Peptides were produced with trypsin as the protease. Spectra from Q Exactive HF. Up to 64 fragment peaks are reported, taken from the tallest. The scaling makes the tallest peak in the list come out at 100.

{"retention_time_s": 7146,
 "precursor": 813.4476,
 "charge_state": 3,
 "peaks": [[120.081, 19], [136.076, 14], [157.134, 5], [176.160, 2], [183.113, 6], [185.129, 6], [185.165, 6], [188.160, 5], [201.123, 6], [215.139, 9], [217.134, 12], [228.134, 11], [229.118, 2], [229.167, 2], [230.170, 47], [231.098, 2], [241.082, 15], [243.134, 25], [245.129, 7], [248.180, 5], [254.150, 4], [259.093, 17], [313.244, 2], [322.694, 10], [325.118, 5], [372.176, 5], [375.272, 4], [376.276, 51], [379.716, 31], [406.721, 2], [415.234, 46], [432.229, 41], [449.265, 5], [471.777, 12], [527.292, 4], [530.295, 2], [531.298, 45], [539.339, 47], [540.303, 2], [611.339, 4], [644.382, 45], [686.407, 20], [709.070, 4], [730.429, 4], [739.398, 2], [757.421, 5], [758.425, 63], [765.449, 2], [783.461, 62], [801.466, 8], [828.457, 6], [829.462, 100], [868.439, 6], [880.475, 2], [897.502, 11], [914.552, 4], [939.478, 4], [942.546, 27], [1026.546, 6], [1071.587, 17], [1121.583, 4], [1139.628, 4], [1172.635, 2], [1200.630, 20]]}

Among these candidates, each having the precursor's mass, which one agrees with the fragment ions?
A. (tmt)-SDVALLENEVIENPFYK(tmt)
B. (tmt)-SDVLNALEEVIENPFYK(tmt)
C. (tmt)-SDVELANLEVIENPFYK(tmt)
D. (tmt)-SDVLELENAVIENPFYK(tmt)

B
Per candidate, the matched b and y ions number 11 for A, 15 for B, 11 for C and 11 for D.

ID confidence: 0.99
What each peak is: immonium F 120.081, immonium Y 136.076, AL-CO internal 157.134, AL internal 185.129, EV-CO internal 201.123, LE-CO internal 215.139, PF-CO internal 217.134, LN internal 228.134, EV internal 229.118, cleaved tag 230.170, EE-CO internal 231.098, EE-H2O internal 241.082, LE internal 243.134, PF internal 245.129, EE internal 259.093, LEE internal 372.176, y1 376.276, b2 432.229, b3 531.298, y2 539.339, y8-NH3^2+ 611.339, b4 644.382, y3 686.407, a5 730.429, b5 758.425, y4-H2O 765.449, y4 783.461, a6 801.466, b6 829.462, y5-NH3 880.475, y5 897.502, a7 914.552, b7 942.546, y6 1026.546, b8 1071.587, y7 1139.628, a9 1172.635, b9 1200.630